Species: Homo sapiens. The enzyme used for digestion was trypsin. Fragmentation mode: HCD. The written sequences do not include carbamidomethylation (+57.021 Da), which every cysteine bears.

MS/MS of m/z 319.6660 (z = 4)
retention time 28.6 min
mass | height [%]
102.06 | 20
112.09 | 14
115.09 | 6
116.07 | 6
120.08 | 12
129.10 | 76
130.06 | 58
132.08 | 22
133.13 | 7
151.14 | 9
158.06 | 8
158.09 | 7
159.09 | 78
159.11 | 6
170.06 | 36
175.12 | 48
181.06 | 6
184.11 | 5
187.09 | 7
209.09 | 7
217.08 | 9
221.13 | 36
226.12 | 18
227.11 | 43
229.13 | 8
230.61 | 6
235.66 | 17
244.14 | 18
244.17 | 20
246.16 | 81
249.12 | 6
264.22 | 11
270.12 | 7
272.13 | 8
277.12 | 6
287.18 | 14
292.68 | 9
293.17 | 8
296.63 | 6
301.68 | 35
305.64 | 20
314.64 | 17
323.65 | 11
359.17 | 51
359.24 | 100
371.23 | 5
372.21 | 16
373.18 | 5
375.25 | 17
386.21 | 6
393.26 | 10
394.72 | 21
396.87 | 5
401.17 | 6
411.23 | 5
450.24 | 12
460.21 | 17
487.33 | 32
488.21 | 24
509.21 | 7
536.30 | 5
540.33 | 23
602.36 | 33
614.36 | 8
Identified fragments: y1 (175.12), y2 (246.16), y3 (359.24), y4 (487.33), y4 2+ (244.17), y5 (602.36), y5 2+ (301.68), y6 2+ (394.72), y9 3+ (396.87), b2 (244.14), b3 (359.17), b4 (488.21), y1-NH3 (158.09), y2-NH3 (229.13), y4-NH3 2+ (235.66), y5-H2O 2+ (292.68), y5-NH3 2+ (293.17), y6-NH3 2+ (386.21), y7-H2O 2+ (450.24), b2-NH3 (227.11), a4 (460.21), RD internal (272.13), RDE internal (401.17), immonium E (102.06), immonium R-NH3 (112.09), immonium W (159.09)
Sequence: SRDEWDKLAR (prob. 0.99)
Elemental formula: C54H86N18O18
Error: -1.4 ppm
Explained intensity: 57%
Bonds covered: 9 of 9
Source protein: AMP deaminase 2 (AMPD2, Q01433)
Residues: 493-502
Species: Homo sapiens
Measured neutral mass: 1274.635 Da
Residues the ladder does not order: none